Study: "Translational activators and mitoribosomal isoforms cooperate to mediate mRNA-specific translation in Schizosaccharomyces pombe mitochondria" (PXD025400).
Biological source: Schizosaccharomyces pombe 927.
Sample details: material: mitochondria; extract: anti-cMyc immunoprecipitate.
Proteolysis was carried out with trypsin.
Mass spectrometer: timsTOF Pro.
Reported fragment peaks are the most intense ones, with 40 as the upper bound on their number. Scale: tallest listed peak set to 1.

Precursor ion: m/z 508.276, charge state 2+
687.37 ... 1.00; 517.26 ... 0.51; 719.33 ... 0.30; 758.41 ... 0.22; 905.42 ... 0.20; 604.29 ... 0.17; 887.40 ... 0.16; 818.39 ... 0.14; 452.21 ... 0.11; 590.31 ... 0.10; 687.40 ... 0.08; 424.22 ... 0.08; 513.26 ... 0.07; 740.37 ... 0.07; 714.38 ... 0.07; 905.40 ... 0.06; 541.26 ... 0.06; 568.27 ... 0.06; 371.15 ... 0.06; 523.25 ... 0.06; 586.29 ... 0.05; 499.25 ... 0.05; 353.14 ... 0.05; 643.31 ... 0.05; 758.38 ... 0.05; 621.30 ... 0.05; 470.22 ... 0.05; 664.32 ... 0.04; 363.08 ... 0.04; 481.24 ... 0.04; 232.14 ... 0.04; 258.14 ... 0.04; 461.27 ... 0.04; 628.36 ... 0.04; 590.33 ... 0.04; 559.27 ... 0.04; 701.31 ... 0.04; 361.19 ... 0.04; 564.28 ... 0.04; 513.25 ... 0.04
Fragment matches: 461.27 y5 | 590.31 y6 | 687.37 y7 | 758.41 y8 | 258.14 b3 | 371.15 int(PEGS) | 470.22 int(PEGSV) | 541.26 int(PEGSVA)
Peptide call: GSLAPEGSVAK
Confidence: very likely
Other possibilities: none
Mods: none
Elemental formula: C43H74N12O16
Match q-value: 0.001
Organism: Schizosaccharomyces pombe
Measured neutral mass: 1014.537 Da